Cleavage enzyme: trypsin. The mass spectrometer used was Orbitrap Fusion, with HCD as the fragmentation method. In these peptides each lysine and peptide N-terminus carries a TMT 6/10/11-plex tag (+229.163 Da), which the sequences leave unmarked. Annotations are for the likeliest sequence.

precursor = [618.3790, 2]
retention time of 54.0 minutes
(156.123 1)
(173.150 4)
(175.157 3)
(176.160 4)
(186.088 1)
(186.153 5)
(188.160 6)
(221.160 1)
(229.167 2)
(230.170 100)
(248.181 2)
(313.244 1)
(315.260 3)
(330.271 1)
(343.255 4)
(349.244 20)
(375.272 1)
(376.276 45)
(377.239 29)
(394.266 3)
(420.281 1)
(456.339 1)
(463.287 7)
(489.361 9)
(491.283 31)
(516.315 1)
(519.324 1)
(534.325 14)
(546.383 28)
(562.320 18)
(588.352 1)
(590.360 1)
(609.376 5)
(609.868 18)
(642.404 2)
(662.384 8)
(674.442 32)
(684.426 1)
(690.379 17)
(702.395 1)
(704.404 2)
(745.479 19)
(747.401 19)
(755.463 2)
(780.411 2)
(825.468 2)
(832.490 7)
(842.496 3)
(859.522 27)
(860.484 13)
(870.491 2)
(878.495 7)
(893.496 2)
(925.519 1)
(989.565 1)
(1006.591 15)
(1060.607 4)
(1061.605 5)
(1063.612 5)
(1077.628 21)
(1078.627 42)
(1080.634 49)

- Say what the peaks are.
  376.276 (y1), 489.361 (y2), 546.383 (y3), 674.442 (y5), 745.479 (y6), 859.522 (y7), 377.239 (b1), 491.283 (b2), 562.320 (b3), 690.379 (b5), 747.401 (b6), 860.484 (b7), 842.496 (y7-NH3), 349.244 (a1), 463.287 (a2), 534.325 (a3), 662.384 (a5), 832.490 (a7), 609.376 (precursor-H2O^2), 609.868 (precursor-NH3^2), 186.088 (int. NA), 230.170 (whole tag)

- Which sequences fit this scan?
  FNAGAGLK (very strong)

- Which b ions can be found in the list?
  b1, b2, b3, b5, b6 and b7.

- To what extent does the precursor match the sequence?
  Calc. m/z 618.3793, error -0.4 ppm.

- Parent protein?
  Obg-like ATPase 1 (CG1354, Q8SWU7), residues 385 to 392; the same sequence is also encoded elsewhere (other genes: 2).